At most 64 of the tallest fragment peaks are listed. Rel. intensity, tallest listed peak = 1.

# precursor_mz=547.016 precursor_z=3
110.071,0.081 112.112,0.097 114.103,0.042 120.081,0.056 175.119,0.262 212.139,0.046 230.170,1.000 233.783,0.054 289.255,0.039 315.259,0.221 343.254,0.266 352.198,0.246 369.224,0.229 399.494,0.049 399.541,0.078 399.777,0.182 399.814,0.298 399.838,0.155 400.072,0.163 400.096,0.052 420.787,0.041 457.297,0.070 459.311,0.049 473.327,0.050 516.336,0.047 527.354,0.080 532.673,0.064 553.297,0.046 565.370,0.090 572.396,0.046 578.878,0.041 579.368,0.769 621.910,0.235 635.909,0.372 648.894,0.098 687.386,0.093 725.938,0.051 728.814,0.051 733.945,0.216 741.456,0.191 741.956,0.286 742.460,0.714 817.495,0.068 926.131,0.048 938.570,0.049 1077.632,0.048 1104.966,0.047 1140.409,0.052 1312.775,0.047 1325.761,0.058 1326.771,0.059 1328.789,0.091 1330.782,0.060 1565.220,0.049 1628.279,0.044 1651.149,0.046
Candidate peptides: {"[TMT6plex]-INETLK[TMT6plex]LPPR": "secure, 99%"}
Chemical formula: C69[13C]8H133N17[15N]2O19
Monoisotopic mass: 1638.0234 Da
Explained intensity: 46%
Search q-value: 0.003
Taxon: Rattus norvegicus
Precursor neutral mass: 1638.026 Da
Stretches of unproven order: L5-K6
Peaks accounted for: 175.119 y1 | 230.170 intact tag | 315.259 a1 | 343.254 b1 | 352.198 y3-17 | 369.224 y3 | 457.297 b2 | 527.354 y7^2+ | 572.396 int. TLK[TMT6plex] | 579.368 b6^2+ | 635.909 b7^2+ | 648.894 y9^2+ | 687.386 b4

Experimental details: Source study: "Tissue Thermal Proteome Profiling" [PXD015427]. The material is from Rattus norvegicus. The enzyme used for digestion was trypsin. Acquisition details: instrument Q Exactive, fragmentation HCD.